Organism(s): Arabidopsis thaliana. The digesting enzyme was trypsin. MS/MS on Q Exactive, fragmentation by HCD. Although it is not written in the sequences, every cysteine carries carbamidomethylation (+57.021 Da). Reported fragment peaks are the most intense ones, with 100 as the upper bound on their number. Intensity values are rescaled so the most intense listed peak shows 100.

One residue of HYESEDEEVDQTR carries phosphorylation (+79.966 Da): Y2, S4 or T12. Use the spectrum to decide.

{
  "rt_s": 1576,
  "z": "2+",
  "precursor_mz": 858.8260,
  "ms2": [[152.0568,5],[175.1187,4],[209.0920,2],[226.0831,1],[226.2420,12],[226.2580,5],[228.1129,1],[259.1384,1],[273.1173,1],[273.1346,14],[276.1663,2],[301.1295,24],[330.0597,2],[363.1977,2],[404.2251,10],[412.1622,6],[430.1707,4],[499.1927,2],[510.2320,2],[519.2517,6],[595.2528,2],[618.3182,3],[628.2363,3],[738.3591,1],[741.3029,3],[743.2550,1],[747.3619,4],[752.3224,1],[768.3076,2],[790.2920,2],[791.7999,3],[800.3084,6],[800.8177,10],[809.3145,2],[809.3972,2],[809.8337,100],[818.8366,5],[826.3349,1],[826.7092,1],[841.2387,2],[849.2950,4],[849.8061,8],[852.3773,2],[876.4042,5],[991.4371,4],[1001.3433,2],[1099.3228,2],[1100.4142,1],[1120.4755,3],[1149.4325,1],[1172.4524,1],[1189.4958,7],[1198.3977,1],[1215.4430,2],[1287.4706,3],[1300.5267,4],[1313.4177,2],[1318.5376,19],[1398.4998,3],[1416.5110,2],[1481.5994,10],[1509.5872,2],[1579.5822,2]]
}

Assigned site S4: HYES[Phospho]EDEEVDQTR. Evidence: b2 at 301.1295, b3 at 430.1707 and y10 at 1287.4706. Fits S4. Does not fit Y2. Putting the modification on S4 matches y3 at 404.2251, y4 at 519.2517 and y7 at 876.4042; putting it on T12 does not.

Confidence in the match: 99%
Annotation:
p-H3PO4(2+): 809.83
b2: 301.13
y11-H3PO4: 1318.54
a2: 273.13
y3: 404.23
y12-H3PO4: 1481.60
y10-H3PO4: 1189.50
b3-H2O: 412.16
y4: 519.25
y7: 876.40
y8: 991.44
y6: 747.36
y1: 175.12
b3: 430.17
y5: 618.32
y10: 1287.47
b5-H3PO4: 628.24
y11-H2O: 1398.50
y12-H3PO4(2+): 741.30
y9: 1120.48
y12(2+): 790.29
b10-H3PO4: 1215.44
y11: 1416.51
b6: 841.24
y12: 1579.58
b10: 1313.42
b8: 1099.32
y2: 276.17
y10-H3PO4(2+): 595.25
b4-H3PO4: 499.19
b8-H3PO4: 1001.34
b6-H3PO4: 743.26
b9: 1198.40
b9-H3PO4: 1100.41
y2-NH3: 259.14